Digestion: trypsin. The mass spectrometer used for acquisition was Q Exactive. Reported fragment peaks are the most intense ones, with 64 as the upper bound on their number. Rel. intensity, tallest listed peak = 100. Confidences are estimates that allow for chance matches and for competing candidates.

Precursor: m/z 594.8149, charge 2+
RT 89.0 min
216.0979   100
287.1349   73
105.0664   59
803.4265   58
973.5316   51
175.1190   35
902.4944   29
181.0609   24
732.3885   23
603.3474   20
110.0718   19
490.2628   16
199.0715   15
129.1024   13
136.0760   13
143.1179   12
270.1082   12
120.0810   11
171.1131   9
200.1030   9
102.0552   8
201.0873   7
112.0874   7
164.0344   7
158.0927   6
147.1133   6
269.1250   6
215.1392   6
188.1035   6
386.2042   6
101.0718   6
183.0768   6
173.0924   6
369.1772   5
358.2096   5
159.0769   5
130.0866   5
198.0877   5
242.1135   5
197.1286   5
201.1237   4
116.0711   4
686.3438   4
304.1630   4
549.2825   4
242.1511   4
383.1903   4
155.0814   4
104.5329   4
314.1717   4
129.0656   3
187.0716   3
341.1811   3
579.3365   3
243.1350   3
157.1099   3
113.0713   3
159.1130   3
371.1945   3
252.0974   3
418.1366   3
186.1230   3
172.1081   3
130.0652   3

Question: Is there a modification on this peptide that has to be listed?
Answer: Nope.

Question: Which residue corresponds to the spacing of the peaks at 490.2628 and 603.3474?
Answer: Gap of 113.0846 observed, consistent with residue mass 113.0841 for leucine or isoleucine (L/I).

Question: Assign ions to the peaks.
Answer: y1 175.1190, y2 304.1630, y4 490.2628, y5 603.3474, y6 732.3885, y7 803.4265, y8 902.4944, y9 973.5316, b2 216.0979, b3 287.1349, b4 386.2042, y1-H2O 157.1099, y1-NH3 158.0927, b2-H2O 198.0877, b2-NH3 199.0715, b3-H2O 269.1250, b3-NH3 270.1082, b4-NH3 369.1772, a2 188.1035, a4 358.2096, internal AV-CO 143.1179, internal AV 171.1131, internal QA-CO 172.1081, internal AE-CO 173.0924, internal AE-H2O 183.0768, internal QA 200.1030, internal AE 201.0873, internal IS 201.1237, internal EI-CO 215.1392, internal AVA 242.1511, internal EI 243.1350, internal AEI 314.1717, internal AVAE 371.1945, immonium Q 101.0718, immonium E 102.0552, immonium R-NH3 112.0874

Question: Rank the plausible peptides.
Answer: SQAVAEISVER
Assignment confidence: high, 99%
Also possible: n/a